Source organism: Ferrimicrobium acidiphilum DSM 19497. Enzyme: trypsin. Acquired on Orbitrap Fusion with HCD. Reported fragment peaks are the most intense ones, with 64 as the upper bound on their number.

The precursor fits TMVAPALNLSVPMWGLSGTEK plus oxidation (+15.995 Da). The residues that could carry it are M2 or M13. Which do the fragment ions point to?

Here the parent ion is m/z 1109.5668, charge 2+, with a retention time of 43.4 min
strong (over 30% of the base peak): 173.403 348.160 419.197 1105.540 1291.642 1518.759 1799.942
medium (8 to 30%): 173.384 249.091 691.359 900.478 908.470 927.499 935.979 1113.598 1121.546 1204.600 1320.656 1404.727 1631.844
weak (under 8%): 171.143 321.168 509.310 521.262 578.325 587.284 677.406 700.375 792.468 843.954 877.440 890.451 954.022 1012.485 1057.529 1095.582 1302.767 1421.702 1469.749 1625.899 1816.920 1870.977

Modification site M2, peptide TM[Oxidation]VAPALNLSVPMWGLSGTEK. Localization to M2 is in line with y10 at 1105.540, y12 at 1291.642 and y17 at 1799.942; localization to M13 is not.

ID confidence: 0.99
Peak annotations: 1105.54 [y10], 1799.94 [y17], 1291.64 [y12], 348.16 [b3], 1518.76 [y14], 419.20 [b4], 900.48 [y17++], 1204.60 [y11], 1631.84 [y15], 249.09 [b2], 927.50 [b9], 1113.60 [b11], 691.36 [y7], 1404.73 [y13], 935.98 [y18++], 1870.98 [y18], 587.28 [b6], 1095.58 [b11-H2O], 509.31 [int(PALNL)], 521.26 [y5], 700.38 [b7], 877.44 [y8]